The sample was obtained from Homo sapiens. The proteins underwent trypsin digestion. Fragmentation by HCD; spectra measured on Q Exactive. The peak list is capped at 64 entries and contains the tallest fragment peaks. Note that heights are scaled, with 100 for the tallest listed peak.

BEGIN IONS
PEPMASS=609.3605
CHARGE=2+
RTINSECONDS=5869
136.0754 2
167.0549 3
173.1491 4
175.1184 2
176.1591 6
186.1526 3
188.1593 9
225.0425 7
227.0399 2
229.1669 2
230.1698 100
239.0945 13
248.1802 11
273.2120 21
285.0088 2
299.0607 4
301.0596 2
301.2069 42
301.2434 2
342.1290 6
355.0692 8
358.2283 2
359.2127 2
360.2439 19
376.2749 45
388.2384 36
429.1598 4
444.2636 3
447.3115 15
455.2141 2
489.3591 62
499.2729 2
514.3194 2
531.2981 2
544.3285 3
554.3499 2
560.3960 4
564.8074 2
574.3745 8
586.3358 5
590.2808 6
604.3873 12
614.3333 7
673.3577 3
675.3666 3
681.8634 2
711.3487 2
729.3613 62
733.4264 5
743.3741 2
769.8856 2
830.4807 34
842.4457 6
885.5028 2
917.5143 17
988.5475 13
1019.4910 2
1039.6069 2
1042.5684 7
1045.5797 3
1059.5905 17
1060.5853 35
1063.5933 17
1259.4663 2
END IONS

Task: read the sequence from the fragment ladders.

Precursor at m/z 609.3605 and 2+, hence neutral mass 1216.706 Da.

Reading the y ions from the C-terminus, with water plus a proton (19.018) as the start:
y1 376.2749: +357.2571 = K(+229.16)
y2 489.3591: +113.0842 = L/I
y3 604.3873: +115.0282 = D
y4 733.4264: +129.0391 = E
y5 830.4807: +97.0543 = P
y6 917.5143: +87.0336 = S
Taking the last y ion from MH+ leaves 300.20 = A with the terminal +229.16

b ions in order from the N-terminus, measured from a proton (1.007):
b1 301.2069: +300.1996 = A with the terminal +229.16
b2 388.2384: +87.0315 = S
b4 614.3333: +226.0949 = a gap, perhaps E + P
b5 729.3613: +115.0280 = D
b6 842.4457: +113.0844 = L/I
From the final b ion to the whole peptide (MH+ minus water): 357.26 = K(+229.16)

Matched peptide: [+229.1629]-ASPEDIK[+229.1629]. Calculated mass: 1216.707 Da. These steps cannot tell L from I.

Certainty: firm, 99%
Peak annotations:
intact tag	230.1698
b5	729.3613
y2	489.3591
y1	376.2749
b1	301.2069
b2	388.2384
y5	830.4807
a1	273.2120
a2	360.2439
y6	917.5143
y3	604.3873
b4	614.3333
internal PED	342.1290
b6	842.4457
y4	733.4264
a4	586.3358
internal SPED	429.1598
internal PEDI	455.2141
b5-H2O	711.3487